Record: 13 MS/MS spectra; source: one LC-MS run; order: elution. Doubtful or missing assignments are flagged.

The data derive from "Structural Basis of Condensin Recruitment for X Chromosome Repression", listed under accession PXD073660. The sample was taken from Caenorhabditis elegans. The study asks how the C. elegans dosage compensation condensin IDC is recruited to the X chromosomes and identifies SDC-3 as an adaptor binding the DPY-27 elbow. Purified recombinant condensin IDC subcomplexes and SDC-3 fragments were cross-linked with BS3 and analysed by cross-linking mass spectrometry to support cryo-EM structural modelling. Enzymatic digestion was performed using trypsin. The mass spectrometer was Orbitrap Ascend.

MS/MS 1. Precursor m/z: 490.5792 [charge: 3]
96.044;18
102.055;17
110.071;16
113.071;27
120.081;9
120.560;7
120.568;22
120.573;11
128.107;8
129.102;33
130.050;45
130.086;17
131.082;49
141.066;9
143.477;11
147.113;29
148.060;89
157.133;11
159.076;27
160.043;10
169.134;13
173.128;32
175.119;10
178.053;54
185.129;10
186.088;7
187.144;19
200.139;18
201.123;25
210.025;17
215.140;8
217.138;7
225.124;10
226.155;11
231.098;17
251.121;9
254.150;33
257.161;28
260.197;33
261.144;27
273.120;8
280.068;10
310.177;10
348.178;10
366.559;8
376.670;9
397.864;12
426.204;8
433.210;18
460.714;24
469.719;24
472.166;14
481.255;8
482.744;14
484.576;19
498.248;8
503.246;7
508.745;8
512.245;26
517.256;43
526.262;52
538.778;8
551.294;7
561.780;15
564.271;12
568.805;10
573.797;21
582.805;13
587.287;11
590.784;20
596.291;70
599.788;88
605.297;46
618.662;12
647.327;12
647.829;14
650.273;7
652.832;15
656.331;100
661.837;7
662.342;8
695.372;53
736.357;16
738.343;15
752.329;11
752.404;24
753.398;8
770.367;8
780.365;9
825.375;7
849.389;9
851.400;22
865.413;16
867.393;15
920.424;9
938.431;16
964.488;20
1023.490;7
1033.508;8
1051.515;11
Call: GTIANDKGEHVSIE (confidence 99%)
Precursor error: -0.0 ppm
Explained intensity: 41%
From protein: Mitotic chromosome and X-chromosome-associated protein mix-1 (mix-1, Q09591)
Matched peaks:
| m/z | ion |
|---|---|
| 656.33 | y12(2+) |
| 148.06 | y1 |
| 599.79 | y11(2+) |
| 596.29 | b12-18(2+) |
| 131.08 | a2 |
| 605.30 | b12(2+) |
| 130.05 | y1-18 |
| 254.15 | b3-18 |
| 261.14 | y2 |
| 159.08 | b2 |
| 512.25 | b10(2+) |
| 590.78 | y11-18(2+) |
| 484.58 | prec-18(3+) |
| 102.06 | imm E |
| 110.07 | imm H |
| 652.83 | b13-18(2+) |
| 561.78 | b11(2+) |
| 647.83 | y12-18(2+) M+1 |
| 564.27 | y10(2+) |
| 647.33 | y12-18(2+) |
| 348.18 | y3 |
| 141.07 | b2-18 |
| 770.37 | y7 |
| 498.25 | y9-18(2+) |
| 662.34 | b13(2+) M+1 |
| 503.25 | b10-18(2+) |
| 661.84 | b13(2+) |
| 1023.49 | b10 |

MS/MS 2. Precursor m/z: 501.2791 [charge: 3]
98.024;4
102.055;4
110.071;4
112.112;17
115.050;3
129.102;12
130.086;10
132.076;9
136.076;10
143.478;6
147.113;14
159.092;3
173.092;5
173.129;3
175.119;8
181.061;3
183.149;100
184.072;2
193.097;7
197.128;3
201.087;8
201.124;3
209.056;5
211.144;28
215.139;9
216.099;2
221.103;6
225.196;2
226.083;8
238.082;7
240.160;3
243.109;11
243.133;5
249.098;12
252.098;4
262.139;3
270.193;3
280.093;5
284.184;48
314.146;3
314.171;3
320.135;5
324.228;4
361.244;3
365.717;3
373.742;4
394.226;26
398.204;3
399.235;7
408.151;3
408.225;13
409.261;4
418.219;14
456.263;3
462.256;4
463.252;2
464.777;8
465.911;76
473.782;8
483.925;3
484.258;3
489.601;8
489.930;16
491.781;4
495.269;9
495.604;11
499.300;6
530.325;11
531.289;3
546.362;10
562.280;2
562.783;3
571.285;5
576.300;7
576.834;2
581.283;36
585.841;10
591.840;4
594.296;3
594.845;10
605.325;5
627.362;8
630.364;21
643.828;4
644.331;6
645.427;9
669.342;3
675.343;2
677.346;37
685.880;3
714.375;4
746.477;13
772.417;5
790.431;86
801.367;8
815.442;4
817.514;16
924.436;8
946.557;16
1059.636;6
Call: NQAEIEATVK(+57.02)TLK (confidence 90%)
Precursor error: +0.5 ppm
Explained intensity: 22%
From protein: Mitotic chromosome and X-chromosome-associated protein mix-1 (mix-1, Q09591)
Matched peaks:
| m/z | ion |
|---|---|
| 630.36 | y11(2+) |
| 946.56 | y8 |
| 817.51 | y7 |
| 147.11 | y1 |
| 746.48 | y6 |
| 129.10 | y1-18 |
| 243.11 | b2 |
| 495.60 | prec-17(3+) |
| 530.33 | y9(2+) |
| 546.36 | y4 |
| 594.85 | y10(2+) |
| 130.09 | y1-17 |
| 585.84 | y10-18(2+) |
| 645.43 | y5 |
| 226.08 | b2-17 |
| 473.78 | y8(2+) |
| 464.78 | y8-18(2+) |
| 1059.64 | y9 |
| 409.26 | y7(2+) |
| 102.06 | imm E |
| 373.74 | y6(2+) |
| 314.15 | b3 |
| 314.17 | internal AEI |
| 562.78 | b10-17(2+) |
| 685.88 | y12-17(2+) |
| 361.24 | y3 |

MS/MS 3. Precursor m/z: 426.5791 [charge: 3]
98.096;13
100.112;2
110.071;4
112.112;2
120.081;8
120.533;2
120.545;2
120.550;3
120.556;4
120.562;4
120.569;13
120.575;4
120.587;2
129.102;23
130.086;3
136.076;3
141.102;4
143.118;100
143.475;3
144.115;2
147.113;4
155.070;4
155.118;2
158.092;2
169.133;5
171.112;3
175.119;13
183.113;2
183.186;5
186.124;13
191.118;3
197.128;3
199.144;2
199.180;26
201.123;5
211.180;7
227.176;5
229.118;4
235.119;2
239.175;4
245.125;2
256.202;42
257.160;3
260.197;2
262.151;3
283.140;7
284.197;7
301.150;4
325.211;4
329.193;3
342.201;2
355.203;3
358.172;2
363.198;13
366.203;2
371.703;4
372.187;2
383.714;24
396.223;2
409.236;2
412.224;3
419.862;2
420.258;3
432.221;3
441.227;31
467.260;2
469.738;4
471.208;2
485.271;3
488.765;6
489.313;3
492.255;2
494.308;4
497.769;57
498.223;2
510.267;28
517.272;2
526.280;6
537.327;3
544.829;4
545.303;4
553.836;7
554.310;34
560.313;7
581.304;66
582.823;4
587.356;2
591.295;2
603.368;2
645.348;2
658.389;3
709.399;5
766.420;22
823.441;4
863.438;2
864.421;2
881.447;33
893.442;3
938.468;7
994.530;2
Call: (+57.02)-ILIDGKAFTSR (confidence 75%) or other (confidence 25%)
Matched peaks:
| m/z | ion |
|---|---|
| 143.12 | a1 |
| 581.30 | y5 |
| 497.77 | y9(2+) |
| 256.20 | a2 |
| 554.31 | y10(2+) |
| 881.45 | y8 |
| 441.23 | y8(2+) |
| 510.27 | y4 |
| 199.18 | internal LI-28 |
| 383.71 | y7(2+) |
| 766.42 | y7 |
| 363.20 | y3 |
| 186.12 | internal GK |
| 175.12 | y1 |
| 120.08 | imm F |
| 284.20 | b2 |
| 488.77 | y9-18(2+) |
| 227.18 | internal LI |
| 709.40 | y6 |
| 201.12 | internal ID-28 |
| 229.12 | internal ID |
| 301.15 | internal DGK |
| 545.30 | y10-18(2+) |
| 355.20 | y6(2+) |
| 262.15 | y2 |
| 171.11 | b1 |
| 432.22 | y8-18(2+) |
| 257.16 | internal GKA |
| 372.19 | internal DGKA |
| 863.44 | y8-18 |
| 342.20 | internal LID |
| 158.09 | y1-17 |
| 994.53 | y9 |
| 864.42 | y8-17 |
| 245.13 | y2-17 |
| 492.26 | y4-18 |

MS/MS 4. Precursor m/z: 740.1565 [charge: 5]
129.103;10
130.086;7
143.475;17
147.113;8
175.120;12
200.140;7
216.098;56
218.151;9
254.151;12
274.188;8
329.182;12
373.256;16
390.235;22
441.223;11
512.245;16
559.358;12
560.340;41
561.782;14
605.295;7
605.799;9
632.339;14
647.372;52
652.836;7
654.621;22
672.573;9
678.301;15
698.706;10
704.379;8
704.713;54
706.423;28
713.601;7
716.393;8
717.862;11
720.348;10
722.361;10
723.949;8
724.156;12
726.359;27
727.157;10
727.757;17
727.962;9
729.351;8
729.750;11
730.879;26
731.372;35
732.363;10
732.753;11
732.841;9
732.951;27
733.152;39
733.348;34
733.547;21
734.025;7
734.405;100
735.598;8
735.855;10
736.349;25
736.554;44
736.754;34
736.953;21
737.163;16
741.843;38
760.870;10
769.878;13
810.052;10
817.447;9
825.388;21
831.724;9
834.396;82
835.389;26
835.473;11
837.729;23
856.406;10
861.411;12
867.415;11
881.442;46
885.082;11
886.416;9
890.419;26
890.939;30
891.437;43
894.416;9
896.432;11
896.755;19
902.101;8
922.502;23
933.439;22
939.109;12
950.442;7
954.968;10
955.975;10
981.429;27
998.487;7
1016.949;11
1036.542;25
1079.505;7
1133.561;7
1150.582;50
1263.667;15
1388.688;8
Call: GTIANDKGEHVSIESEIQSC(+57.02)K(+58.01)STASQM(+15.99)SSGITAAK (confidence 35%) or other (confidence 65%)
Matched peaks:
| m/z | ion |
|---|---|
| 734.41 | y8 |
| 834.40 | b16(2+) |
| 647.37 | y7 |
| 881.44 | y9 |
| 736.55 | prec-18(5+) |
| 891.44 | b17(2+) M+1 |
| 560.34 | y6 |
| 736.75 | prec-17(5+) |
| 890.94 | b17(2+) |
| 726.36 | b14(2+) |
| 390.24 | y4 |
| 736.95 | prec-17(5+) M+1 |
| 825.39 | b16-18(2+) |
| 896.76 | b25(3+) |
| 512.25 | b10(2+) |
| 561.78 | b11(2+) |
| 769.88 | b15(2+) |
| 329.18 | internal IQS |
| 254.15 | b3-18 |
| 441.22 | y9(2+) |
| 129.10 | y1-18 |
| 760.87 | b15-18(2+) |
| 954.97 | b18(2+) |
| 817.45 | y9-64 |
| 605.80 | b12(2+) M+1 |
| 218.15 | y2 |
| 886.42 | b9 |
| 147.11 | y1 |
| 716.39 | y8-18 |
| 605.30 | b12(2+) |
| 652.84 | b13-18(2+) |
| 130.09 | y1-17 |
| 200.14 | y2-18 |
| 1079.51 | y11-17 |
| 998.49 | b19(2+) |

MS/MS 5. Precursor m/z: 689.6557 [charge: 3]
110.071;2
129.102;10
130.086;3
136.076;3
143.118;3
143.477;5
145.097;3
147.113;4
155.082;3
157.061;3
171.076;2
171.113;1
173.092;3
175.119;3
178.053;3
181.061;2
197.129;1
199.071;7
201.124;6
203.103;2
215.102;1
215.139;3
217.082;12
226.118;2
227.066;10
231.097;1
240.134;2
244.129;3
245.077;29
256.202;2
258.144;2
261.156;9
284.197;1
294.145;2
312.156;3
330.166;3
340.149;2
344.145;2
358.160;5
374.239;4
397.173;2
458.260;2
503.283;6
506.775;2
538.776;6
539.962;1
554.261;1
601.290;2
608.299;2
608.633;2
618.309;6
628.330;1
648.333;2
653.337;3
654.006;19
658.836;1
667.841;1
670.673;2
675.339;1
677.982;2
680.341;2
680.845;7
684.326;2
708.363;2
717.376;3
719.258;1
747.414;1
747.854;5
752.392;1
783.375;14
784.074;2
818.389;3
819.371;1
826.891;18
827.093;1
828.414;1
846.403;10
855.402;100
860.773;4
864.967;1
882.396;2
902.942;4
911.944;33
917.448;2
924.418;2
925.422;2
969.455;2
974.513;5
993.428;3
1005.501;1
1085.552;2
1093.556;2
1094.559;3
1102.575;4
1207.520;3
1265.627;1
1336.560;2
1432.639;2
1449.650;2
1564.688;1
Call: (+42.01)-SDIGSADNYQKEVDEINK (confidence 85%) or other (confidence 15%)
Precursor error: +0.6 ppm
Explained intensity: 68%
From protein: Mitotic chromosome and X-chromosome-associated protein mix-1 (mix-1, Q09591)
Matched peaks:
| m/z | ion |
|---|---|
| 855.40 | y15(2+) |
| 911.94 | y16(2+) |
| 245.08 | b2 |
| 826.89 | y14(2+) |
| 783.38 | y13(2+) |
| 217.08 | a2 |
| 227.07 | b2-18 |
| 129.10 | y1-18 |
| 846.40 | y15-18(2+) |
| 261.16 | y2 |
| 503.28 | y4 |
| 618.31 | y5 |
| 358.16 | b3 |
| 747.85 | y12(2+) |
| 974.51 | y8 |
| 147.11 | y1 |
| 1102.58 | y9 |
| 374.24 | y3 |
| 902.94 | y16-18(2+) |
| 717.38 | y6 |
| 136.08 | imm Y |
| 130.09 | y1-17 |
| 244.13 | y2-17 |
| 143.12 | internal IG-28 |
| 330.17 | a3 |
| 608.63 | y16(3+) M+1 |
| 1449.65 | b13 |
| 1085.55 | y9-17 |
| 397.17 | b4-18 |
| 240.13 | internal KE-18 |
| 258.14 | internal KE |
| 608.30 | y16(3+) |
| 969.46 | y17(2+) |
| 340.15 | b3-18 |
| 344.15 | internal EVD |
| 215.10 | internal VD |
| 828.41 | y7-18 |
| 171.11 | internal IG |
| 1564.69 | b14 |
| 1265.63 | y10 |

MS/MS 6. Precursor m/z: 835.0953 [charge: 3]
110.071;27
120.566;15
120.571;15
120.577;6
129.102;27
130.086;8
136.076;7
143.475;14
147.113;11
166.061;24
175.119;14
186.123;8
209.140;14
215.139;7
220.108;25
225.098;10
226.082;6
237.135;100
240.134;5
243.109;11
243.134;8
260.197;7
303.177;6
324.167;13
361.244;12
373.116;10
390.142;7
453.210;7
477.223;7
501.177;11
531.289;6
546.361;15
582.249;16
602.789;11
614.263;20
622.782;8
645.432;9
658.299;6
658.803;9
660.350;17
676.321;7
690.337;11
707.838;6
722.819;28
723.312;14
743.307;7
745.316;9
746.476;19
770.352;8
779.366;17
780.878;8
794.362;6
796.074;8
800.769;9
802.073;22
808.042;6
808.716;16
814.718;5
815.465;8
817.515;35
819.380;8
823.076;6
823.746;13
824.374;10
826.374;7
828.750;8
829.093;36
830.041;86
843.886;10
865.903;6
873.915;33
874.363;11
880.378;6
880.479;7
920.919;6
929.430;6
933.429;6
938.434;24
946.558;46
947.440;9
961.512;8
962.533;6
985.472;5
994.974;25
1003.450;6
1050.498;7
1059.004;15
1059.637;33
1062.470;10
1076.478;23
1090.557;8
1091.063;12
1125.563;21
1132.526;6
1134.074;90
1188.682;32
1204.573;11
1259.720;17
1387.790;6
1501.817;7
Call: VHSEEYEKNQAEIEATVK(+57.02)TLK (confidence 90%)
Precursor error: +1.5 ppm
Explained intensity: 56%
From protein: Mitotic chromosome and X-chromosome-associated protein mix-1 (mix-1, Q09591)
Matched peaks:
| m/z | ion |
|---|---|
| 237.14 | b2 |
| 1134.07 | y19(2+) |
| 946.56 | y8 |
| 829.09 | prec-18(3+) |
| 817.52 | y7 |
| 1059.64 | y9 |
| 1188.68 | y10 |
| 722.82 | b12(2+) |
| 110.07 | imm H |
| 129.10 | y1-18 |
| 802.07 | y20(3+) |
| 1125.56 | y19-17(2+) |
| 614.26 | b10-17(2+) |
| 746.48 | y6 |
| 779.37 | b13(2+) |
| 1259.72 | y11 |
| 582.25 | b5 |
| 546.36 | y4 |
| 209.14 | a2 |
| 324.17 | b3 |
| 1091.06 | y18(2+) M+1 |
| 361.24 | y3 |
| 147.11 | y1 |
| 874.36 | b7 |
| 243.11 | internal NQ |
| 843.89 | b14(2+) |
| 225.10 | internal HS |
| 645.43 | y5 |
| 658.80 | b11(2+) M+1 |
| 745.32 | b6 |
| 243.13 | internal EI |
| 961.51 | y16(2+) |
| 622.78 | b10(2+) |
| 130.09 | y1-17 |
| 1090.56 | y18(2+) |
| 815.47 | y14(2+) |
| 770.35 | b13-18(2+) |
| 453.21 | b4 |
| 215.14 | internal TL |
| 136.08 | imm Y |
| 1501.82 | y13 |
| 260.20 | y2 |
| 920.92 | b16-18(2+) |
| 658.30 | b11(2+) |
| 1387.79 | y12 |

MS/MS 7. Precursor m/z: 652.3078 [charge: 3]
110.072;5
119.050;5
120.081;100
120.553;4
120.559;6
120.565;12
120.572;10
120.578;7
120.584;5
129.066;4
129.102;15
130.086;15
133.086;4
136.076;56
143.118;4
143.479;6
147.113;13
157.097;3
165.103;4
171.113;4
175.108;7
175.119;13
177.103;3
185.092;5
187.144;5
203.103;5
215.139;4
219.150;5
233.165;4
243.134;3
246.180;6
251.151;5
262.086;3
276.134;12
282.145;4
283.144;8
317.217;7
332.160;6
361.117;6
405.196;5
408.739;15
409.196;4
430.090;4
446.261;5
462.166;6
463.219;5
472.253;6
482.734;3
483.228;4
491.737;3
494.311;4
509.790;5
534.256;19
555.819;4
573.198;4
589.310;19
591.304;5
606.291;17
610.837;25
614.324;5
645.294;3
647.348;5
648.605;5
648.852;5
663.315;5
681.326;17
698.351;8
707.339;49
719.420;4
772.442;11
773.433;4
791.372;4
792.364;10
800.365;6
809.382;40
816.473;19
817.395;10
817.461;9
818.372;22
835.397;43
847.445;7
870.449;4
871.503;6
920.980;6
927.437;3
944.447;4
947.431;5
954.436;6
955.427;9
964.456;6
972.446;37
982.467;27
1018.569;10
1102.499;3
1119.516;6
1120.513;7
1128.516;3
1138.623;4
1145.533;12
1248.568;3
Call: K(+43.01)YEAFQYFQTC(+57.02)EAVK (confidence 80%) or (+43.01)-KYEAFQYFQTC(+57.02)EAVK (confidence 5%) or other (confidence 15%)
The fragments leave the site open.
From protein: Mitotic chromosome and X-chromosome-associated protein mix-1 (mix-1, Q09591)
Matched peaks for the first candidate:
| m/z | ion |
|---|---|
| 120.08 | imm F |
| 136.08 | imm Y |
| 707.34 | y6 |
| 835.40 | y7 |
| 982.47 | y8 |
| 818.37 | y7-17 |
| 606.29 | y5 |
| 130.09 | y1-17 |
| 129.10 | y1-18 |
| 147.11 | y1 |
| 1145.53 | y9 |
| 276.13 | internal FQ |
| 792.36 | b6-18 |
| 817.40 | y7-18 |
| 955.43 | b7-18 |
| 317.22 | y3 |
| 1120.51 | b8 |
| 246.18 | y2 |
| 361.12 | internal C(+57.02)EA |
| 462.17 | internal TC(+57.02)EA |
| 964.46 | y8-18 |
| 446.26 | y4 |
| 171.11 | internal AV |
| 143.12 | internal AV-28 |
| 483.23 | y8-17(2+) |
| 409.20 | y7-18(2+) |
| 262.09 | internal TC(+57.02) |
| 482.73 | y8-18(2+) |
| 1248.57 | b9 |
| 491.74 | y8(2+) |
| 1102.50 | b8-18 |

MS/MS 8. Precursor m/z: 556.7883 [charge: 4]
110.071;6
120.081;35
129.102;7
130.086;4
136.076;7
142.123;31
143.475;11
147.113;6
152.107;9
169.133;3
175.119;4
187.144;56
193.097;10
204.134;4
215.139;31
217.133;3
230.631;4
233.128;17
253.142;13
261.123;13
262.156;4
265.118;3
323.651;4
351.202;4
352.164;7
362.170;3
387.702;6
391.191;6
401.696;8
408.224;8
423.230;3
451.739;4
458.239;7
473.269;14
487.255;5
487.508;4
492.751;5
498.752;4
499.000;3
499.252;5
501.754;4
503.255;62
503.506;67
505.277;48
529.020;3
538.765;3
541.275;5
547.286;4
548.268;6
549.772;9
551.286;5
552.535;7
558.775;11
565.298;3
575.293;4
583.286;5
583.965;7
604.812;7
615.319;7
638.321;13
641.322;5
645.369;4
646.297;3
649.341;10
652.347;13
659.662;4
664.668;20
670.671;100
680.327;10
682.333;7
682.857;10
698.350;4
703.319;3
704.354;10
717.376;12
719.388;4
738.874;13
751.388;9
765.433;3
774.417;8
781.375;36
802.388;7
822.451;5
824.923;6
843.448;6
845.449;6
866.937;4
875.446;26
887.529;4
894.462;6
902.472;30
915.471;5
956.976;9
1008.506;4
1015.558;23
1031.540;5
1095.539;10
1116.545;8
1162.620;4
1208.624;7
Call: not identified

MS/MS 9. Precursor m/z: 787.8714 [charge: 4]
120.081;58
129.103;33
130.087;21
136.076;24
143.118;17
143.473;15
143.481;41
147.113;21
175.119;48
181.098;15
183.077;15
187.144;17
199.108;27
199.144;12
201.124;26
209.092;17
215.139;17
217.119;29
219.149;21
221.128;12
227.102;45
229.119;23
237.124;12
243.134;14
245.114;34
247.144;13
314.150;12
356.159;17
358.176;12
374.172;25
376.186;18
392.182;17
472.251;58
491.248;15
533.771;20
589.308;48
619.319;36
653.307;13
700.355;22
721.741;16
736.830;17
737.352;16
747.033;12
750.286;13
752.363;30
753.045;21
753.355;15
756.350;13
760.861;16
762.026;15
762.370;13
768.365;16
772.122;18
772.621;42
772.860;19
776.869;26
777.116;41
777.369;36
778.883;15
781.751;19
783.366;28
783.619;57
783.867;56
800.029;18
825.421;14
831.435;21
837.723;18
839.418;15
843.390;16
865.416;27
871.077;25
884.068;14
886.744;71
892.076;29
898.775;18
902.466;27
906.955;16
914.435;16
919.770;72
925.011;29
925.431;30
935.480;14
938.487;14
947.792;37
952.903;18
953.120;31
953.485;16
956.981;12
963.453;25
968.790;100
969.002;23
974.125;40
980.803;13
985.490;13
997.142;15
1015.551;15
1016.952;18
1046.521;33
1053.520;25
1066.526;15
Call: (+42.01)-TTFVFLDHLKDTDTSGM(+15.99)DSTMKFPAER (confidence 85%) or other (confidence 15%)
Precursor error: +1.1 ppm
Explained intensity: 38%
From protein: Chromosome condensation protein dpy-27 (dpy-27, P48996)
Matched peaks:
| m/z | ion |
|---|---|
| 968.79 | y25(3+) |
| 919.77 | y24(3+) |
| 886.74 | y23(3+) |
| 472.25 | y4 |
| 120.08 | imm F |
| 783.62 | prec-17(4+) |
| 783.87 | prec-17(4+) M+1 |
| 175.12 | y1 |
| 227.10 | b2-18 |
| 619.32 | y5 |
| 245.11 | b2 |
| 925.43 | b24(3+) |
| 217.12 | a2 |
| 783.37 | prec-18(4+) |
| 374.17 | b3-18 |
| 533.77 | y9(2+) |
| 952.90 | y17(2+) |
| 376.19 | internal FLD |
| 800.03 | y21(3+) |
| 1016.95 | y18(2+) |
| 837.72 | y22(3+) |
| 736.83 | y13(2+) |
| 392.18 | b3 |
| 1066.53 | y9 |
| 491.25 | b4 |
| 358.18 | y3-17 |

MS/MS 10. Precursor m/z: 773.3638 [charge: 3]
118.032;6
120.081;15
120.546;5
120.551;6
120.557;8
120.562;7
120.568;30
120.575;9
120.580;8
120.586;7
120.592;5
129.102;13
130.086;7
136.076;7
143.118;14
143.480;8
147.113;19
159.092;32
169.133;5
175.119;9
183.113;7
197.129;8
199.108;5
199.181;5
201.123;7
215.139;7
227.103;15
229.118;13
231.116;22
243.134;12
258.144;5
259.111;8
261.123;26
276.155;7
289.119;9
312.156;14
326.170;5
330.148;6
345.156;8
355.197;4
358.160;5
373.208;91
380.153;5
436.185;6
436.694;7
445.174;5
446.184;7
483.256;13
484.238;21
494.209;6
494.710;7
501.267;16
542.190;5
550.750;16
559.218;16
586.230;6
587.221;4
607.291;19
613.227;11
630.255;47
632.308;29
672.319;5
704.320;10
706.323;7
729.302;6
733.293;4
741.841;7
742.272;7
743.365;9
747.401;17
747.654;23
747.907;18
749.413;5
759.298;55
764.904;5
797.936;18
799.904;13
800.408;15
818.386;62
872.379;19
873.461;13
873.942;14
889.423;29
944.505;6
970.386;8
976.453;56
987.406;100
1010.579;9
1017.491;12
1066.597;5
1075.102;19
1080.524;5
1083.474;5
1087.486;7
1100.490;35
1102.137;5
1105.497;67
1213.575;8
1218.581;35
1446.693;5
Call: unknown

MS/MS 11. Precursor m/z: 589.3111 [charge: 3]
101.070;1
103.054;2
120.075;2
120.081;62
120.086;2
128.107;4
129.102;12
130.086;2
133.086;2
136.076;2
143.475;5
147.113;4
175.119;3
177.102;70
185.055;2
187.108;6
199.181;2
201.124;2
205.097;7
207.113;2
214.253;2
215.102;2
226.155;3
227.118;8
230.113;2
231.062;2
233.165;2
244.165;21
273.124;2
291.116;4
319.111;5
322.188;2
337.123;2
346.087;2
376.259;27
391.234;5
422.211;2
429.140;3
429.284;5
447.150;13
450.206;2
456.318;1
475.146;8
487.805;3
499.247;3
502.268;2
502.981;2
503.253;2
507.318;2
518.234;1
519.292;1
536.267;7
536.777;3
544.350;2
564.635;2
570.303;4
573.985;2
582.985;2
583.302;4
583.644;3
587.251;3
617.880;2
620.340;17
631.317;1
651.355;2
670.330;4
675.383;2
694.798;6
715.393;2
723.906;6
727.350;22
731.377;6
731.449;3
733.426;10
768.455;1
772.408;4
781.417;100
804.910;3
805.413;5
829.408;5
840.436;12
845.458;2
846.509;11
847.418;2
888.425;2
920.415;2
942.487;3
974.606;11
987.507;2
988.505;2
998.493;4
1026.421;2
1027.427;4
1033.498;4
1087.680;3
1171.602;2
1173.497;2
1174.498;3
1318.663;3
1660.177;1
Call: GFDD(-18.01)DFIKLLTQFPK (confidence 60%) or GFDDD(-18.01)FIKLLTQFPK (confidence 25%) or GFD(-18.01)DDFIKLLTQFPK (confidence 5%)
The fragments leave the site open.
From protein: Zinc finger protein sdc-3 (sdc-3, P34706)
Matched peaks for the first candidate:
| m/z | ion |
|---|---|
| 781.42 | y13(2+) |
| 177.10 | a2 |
| 120.08 | imm F |
| 244.17 | y2 |
| 620.34 | y5 |
| 129.10 | y1-18 |
| 846.51 | y7 |
| 974.61 | y8 |
| 733.43 | y6 |
| 475.15 | internal FDD(-18.01)D |
| 205.10 | b2 |
| 723.91 | y12(2+) |
| 391.23 | y3 |
| 570.30 | y14(3+) |
| 583.30 | prec-18(3+) |
| 147.11 | y1 |
| 772.41 | y13-18(2+) |
| 1033.50 | b9 |
| 226.16 | y2-18 |
| 487.81 | y8(2+) |
| 1087.68 | y9 |
| 544.35 | y9(2+) |
| 617.88 | y10(2+) |
| 920.42 | b8 |
| 130.09 | y1-17 |
| 230.11 | internal TQ |
| 715.39 | y12-17(2+) |
| 502.27 | y4-17 |
| 456.32 | internal KLLT |
| 519.29 | y4 |
| 101.07 | imm Q |

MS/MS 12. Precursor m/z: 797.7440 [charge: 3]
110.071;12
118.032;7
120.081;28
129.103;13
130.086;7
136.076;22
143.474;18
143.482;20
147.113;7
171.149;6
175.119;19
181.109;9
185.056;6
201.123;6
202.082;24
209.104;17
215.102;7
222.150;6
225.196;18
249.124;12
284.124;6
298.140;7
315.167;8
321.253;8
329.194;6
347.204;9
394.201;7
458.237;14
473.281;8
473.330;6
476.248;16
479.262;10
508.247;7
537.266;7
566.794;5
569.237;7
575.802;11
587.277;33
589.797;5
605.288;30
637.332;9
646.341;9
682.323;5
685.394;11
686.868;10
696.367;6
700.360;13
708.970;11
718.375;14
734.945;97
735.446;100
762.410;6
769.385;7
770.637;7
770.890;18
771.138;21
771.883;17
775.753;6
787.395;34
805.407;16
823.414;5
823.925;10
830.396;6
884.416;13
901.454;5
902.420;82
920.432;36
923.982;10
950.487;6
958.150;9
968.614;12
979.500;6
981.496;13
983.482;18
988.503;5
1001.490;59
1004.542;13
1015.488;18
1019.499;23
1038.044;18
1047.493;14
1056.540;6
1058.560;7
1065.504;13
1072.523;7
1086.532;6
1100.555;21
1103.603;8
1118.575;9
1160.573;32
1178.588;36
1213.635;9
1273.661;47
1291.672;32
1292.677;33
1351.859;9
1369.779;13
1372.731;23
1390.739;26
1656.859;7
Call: unassigned

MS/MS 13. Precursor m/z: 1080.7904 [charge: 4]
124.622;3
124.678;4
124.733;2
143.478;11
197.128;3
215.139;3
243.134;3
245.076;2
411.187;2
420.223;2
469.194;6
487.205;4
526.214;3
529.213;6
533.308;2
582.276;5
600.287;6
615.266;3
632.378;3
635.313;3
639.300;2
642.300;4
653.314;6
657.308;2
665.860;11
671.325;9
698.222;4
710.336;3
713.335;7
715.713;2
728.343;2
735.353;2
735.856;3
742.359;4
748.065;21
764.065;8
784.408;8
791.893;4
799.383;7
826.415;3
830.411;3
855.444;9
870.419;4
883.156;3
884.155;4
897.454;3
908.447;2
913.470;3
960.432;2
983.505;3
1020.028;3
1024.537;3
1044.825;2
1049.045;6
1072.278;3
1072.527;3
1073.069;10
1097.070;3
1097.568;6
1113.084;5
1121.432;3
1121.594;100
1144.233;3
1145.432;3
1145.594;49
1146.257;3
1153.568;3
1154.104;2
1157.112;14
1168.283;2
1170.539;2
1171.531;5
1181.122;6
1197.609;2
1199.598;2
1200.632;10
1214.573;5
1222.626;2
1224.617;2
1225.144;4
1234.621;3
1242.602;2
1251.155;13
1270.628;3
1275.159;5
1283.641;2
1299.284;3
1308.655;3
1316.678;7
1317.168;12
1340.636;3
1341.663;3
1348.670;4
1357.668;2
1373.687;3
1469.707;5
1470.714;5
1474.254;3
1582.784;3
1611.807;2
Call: none found